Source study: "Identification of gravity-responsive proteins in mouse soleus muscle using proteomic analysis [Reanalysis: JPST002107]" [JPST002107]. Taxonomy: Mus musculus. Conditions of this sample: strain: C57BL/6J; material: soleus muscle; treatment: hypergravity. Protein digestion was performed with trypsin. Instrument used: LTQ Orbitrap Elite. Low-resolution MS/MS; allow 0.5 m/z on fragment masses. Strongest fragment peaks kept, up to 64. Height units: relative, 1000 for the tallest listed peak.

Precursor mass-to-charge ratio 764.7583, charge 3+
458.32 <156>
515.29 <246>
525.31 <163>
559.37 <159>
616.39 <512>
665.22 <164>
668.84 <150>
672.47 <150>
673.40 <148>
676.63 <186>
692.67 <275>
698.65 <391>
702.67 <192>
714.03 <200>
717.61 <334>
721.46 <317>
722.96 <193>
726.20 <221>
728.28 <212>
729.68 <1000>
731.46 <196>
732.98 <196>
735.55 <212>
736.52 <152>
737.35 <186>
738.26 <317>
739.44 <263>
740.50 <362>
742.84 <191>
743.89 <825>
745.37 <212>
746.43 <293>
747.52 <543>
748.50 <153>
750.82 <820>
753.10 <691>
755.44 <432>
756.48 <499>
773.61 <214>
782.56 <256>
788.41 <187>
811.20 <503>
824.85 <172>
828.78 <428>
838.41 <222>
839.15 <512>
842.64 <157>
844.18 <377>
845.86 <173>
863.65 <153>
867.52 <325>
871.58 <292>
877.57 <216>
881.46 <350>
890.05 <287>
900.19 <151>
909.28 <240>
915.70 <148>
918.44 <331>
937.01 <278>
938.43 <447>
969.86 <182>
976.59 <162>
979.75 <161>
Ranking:
1. (cam)-GIAVHPELFSIDNGLLTPTLK [very low]
2. GIAVHPELFSID(cam)NGLLTPTLK [very low]
3. GIAVH(cam)PELFSIDNGLLTPTLK [very low]
Fragment assignments, taking the likeliest candidate:
ion	m/z
y4	458.32
y5	559.37
y6	672.47
y8	842.64
b12^2	668.84
b13^2	726.20
b15^2	811.20
b16^2	867.52
b17^2	918.44